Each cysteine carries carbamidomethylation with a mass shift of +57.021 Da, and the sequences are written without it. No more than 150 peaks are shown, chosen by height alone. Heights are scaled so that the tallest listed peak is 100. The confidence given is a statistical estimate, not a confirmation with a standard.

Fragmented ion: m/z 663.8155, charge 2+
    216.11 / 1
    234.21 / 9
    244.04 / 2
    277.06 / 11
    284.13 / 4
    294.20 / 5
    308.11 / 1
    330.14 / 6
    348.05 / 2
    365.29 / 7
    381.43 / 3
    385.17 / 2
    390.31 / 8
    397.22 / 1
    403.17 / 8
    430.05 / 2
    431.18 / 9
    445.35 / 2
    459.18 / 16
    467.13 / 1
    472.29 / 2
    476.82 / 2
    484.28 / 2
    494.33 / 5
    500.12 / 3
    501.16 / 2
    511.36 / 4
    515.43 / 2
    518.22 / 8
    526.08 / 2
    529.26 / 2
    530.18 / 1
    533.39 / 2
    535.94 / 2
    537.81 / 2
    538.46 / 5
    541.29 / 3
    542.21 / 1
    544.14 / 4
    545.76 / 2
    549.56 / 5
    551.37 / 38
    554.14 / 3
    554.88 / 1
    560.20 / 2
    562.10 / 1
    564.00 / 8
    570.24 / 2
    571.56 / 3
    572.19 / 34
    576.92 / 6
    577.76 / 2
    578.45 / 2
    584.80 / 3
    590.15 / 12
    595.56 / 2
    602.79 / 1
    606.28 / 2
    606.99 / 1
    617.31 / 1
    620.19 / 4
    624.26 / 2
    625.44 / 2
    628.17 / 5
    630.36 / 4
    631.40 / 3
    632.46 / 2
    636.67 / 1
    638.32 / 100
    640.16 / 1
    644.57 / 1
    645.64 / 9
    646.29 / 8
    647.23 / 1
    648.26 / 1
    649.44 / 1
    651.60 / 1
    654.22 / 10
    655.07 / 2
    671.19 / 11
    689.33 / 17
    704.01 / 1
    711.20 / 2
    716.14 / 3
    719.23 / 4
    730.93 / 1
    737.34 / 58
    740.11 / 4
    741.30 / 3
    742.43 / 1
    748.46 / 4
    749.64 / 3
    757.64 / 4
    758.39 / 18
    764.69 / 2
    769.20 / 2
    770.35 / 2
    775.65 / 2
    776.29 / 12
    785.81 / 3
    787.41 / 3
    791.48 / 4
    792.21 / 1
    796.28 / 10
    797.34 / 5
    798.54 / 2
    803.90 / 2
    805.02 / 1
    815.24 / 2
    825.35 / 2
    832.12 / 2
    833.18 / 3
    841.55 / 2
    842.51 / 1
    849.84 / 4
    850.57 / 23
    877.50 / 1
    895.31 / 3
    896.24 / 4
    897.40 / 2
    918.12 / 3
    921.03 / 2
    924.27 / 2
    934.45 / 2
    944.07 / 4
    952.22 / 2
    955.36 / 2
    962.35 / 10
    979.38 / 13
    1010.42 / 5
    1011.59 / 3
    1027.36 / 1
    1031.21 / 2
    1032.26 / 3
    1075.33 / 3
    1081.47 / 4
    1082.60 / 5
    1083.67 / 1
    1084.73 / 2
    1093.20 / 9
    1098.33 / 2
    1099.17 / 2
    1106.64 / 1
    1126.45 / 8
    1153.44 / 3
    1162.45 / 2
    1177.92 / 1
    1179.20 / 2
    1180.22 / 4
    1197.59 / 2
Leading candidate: EAFELVSGEMSK [0.99]
PTMs: none; Calculated monoisotopic mass: 1325.6173 Da; Precursor error: -0.7 ppm; Share of listed intensity explained: 54%; Cleavages seen: 9 of 11; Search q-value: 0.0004; Observed mass: 1325.616 Da
Fragment ions: 638.32 is y6, 737.34 is y7, 551.37 is y5, 572.19 is b5-H2O, 850.57 is y8, 758.39 is b7-H2O, 689.33 is b6, 459.18 is b4-H2O, 979.38 is y9, 776.29 is b7, 590.15 is b5, 671.19 is b6-H2O, 962.35 is b9, 234.21 is y2, 1093.20 is b10, 564.00 is y10++, 1126.45 is y10, 365.29 is y3, 330.14 is b3-H2O, 494.33 is y4, 620.19 is y6-H2O, 719.23 is y7-H2O, 1075.33 is b10-H2O, 1162.45 is b11-H2O

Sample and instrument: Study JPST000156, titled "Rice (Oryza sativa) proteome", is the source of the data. The analysed material came from Oryza sativa. Experimental condition: material: undifferentiated cultured cells; extract: tryptic digest. Proteolytic enzyme: trypsin. Recorded on LTQ Orbitrap. Expect fragment mass errors of up to 0.5 m/z.